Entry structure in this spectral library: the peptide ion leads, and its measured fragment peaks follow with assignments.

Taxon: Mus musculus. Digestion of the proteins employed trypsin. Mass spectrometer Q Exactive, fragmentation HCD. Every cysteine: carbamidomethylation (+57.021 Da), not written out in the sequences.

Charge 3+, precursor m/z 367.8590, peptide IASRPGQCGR
(832.375, 0.011)
(674.303, 0.151) <y6>
(657.277, 0.011) <y6-NH3>
(620.295, 0.040)
(577.246, 0.016) <y5>
(549.263, 0.050)
(517.299, 0.019)
(515.356, 0.041)
(513.351, 0.045)
(507.279, 0.022)
(494.741, 1.000) <y9²⁺>
(486.228, 0.042) <y9-NH3²⁺>
(485.735, 0.061) <y9-H2O²⁺>
(465.219, 0.010)
(459.222, 0.411) <y8²⁺>
(450.711, 0.013) <y8-NH3²⁺>
(407.191, 0.017) <y7-NH3²⁺>
(392.170, 0.015) <y3>
(359.704, 0.029)
(350.680, 0.011)
(337.656, 0.052) <y6²⁺>
(333.188, 0.014)
(315.178, 0.042) <int(ASR)>
(298.152, 0.012)
(257.681, 0.027)
(257.179, 0.024)
(244.142, 0.021) <int(SR)>
(227.114, 0.051)
(217.082, 0.013)
(203.103, 0.012)
(200.139, 0.018)
(193.080, 0.021)
(191.085, 0.024)
(189.087, 0.026)
(185.129, 0.053) <b2>
(175.119, 0.046) <y1>
(173.129, 0.011)
(171.076, 0.012)
(159.076, 0.022) <int(AS)>
(158.092, 0.029) <y1-NH3>
(157.134, 0.124) <a2>
(147.113, 0.032)
(143.081, 0.058)
(136.076, 0.015)
(131.082, 0.021) <int(AS-CO)>
(130.086, 0.017)
(129.102, 0.033)
(116.071, 0.012)
(115.087, 0.026)
(113.071, 0.013)
(112.087, 0.038) <imm R-NH3>
(102.055, 0.013)
(86.097, 0.818) <imm L/I>
(84.081, 0.029)
(84.045, 0.022) <imm Q-NH3>
Probability correct: 99%